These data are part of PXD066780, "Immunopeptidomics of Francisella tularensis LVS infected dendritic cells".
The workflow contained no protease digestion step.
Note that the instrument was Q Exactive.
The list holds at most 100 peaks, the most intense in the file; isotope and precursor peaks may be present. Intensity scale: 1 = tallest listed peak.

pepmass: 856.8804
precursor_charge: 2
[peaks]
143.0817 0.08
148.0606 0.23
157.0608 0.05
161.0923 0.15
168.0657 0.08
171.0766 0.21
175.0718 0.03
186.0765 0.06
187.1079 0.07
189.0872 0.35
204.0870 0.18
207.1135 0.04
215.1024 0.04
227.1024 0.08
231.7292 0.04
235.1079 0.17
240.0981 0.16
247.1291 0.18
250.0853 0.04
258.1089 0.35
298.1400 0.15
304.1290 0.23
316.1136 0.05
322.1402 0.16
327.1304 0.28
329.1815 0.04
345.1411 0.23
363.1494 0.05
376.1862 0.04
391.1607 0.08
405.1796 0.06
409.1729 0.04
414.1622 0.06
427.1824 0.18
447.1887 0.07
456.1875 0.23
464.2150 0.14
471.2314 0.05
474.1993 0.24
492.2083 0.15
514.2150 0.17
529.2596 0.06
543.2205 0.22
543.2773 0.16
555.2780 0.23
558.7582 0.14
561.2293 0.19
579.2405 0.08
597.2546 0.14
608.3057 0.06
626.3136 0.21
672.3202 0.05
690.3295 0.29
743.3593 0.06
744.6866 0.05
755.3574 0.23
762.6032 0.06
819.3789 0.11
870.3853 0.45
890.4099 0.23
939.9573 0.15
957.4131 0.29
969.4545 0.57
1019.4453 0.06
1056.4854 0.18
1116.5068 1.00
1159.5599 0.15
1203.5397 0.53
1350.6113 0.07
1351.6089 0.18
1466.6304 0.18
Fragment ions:
ion	m/z
y1	148.06
y2	247.13
y6	690.33
y7	819.38
y8	890.41
y9	1019.45
y10	1116.51
y10++	558.76
y11	1203.54
y12	1350.61
b2	189.09
b4	363.15
b6	597.25
b13	1351.61
b14	1466.63
y6-H2O	672.32
b2-H2O	171.08
b3-H2O	258.11
b4-H2O	345.14
b5-H2O	492.21
b6-H2O	579.24
a2	161.09
internal SS-H2O	157.06
internal SS	175.07
internal DV-CO	187.11
internal SF-CO	207.11
internal DV	215.10
internal PE	227.10
internal SF	235.11
internal PEA	298.14
internal SSF-H2O	304.13
internal AED	316.11
internal SSF	322.14
internal AEK	329.18
internal SSFS	409.17
internal PEAE	427.18
internal PEAEK	555.28
internal PEAEKA	626.31
Best hit: STSSFSPEAEKAEDVE 99%
Mods: none
Chemical formula: C71H109N17O32
Mass error: +2.2 ppm
Intensity explained: 58%
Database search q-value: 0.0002
Protein: Nuclear receptor coactivator 4 (Ncoa4, Q5U4H9)
Taxon: Mus musculus
Measured neutral mass: 1711.746 Da